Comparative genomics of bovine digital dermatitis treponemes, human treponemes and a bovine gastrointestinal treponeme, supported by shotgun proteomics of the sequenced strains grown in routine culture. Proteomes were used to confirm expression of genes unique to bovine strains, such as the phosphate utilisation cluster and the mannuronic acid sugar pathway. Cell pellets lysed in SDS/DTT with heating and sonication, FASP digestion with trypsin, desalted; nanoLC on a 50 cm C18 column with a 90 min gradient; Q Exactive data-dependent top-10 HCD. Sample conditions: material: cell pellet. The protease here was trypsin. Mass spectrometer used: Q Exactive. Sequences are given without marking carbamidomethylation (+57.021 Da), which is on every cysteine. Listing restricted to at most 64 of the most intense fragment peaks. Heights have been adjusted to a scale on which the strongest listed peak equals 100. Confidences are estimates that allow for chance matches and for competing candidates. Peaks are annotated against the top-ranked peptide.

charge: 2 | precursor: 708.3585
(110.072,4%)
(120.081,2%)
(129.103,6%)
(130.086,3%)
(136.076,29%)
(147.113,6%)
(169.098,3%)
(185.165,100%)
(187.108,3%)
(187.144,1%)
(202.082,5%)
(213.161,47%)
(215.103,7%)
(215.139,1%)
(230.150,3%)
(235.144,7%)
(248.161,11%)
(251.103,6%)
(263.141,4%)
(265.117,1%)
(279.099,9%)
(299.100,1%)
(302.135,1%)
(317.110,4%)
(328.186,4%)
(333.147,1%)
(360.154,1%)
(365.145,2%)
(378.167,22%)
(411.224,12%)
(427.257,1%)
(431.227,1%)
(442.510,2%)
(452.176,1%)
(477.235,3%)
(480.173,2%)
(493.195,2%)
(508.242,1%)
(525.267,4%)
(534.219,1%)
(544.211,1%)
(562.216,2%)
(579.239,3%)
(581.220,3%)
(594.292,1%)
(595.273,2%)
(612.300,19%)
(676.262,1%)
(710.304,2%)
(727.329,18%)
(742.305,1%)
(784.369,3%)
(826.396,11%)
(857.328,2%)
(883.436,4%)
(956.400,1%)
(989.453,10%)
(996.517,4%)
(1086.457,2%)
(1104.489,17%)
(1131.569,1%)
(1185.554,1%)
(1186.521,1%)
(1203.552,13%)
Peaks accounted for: 129.10: y1-H2O, 130.09: y1-NH3, 136.08: imm Y, 147.11: y1, 185.17: a2, 187.11: internal VD-CO, 202.08: internal SN, 213.16: b2, 215.10: internal VD, 230.15: y2-H2O, 235.14: internal YV-CO, 248.16: y2, 251.10: internal DY-CO, 263.14: internal YV, 265.12: internal YT, 279.10: internal DY, 299.10: internal DSN-H2O, 302.14: internal VDS, 317.11: internal DSN, 328.19: internal IVD, 365.15: internal SNY, 378.17: internal VDY, 411.22: y3, 427.26: b4, 477.24: internal VDYV, 480.17: internal DSNY, 493.20: internal DYVD, 508.24: y4-NH3, 525.27: y4, 594.29: y5-H2O, 595.27: y5-NH3, 612.30: y5, 710.30: y6-NH3, 727.33: y6, 826.40: y7, 989.45: y8, 1104.49: y9, 1185.55: y10-H2O, 1186.52: y10-NH3, 1203.55: y10
Matches:
1. VIVDYVDSNYTK: 99%
Mods: none; Formula: C64H98N14O22; Calculated monoisotopic mass: 1414.6980 Da; Error: +3.1 ppm; Share of listed intensity explained: 90%; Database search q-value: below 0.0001; Observed mass: 1414.702 Da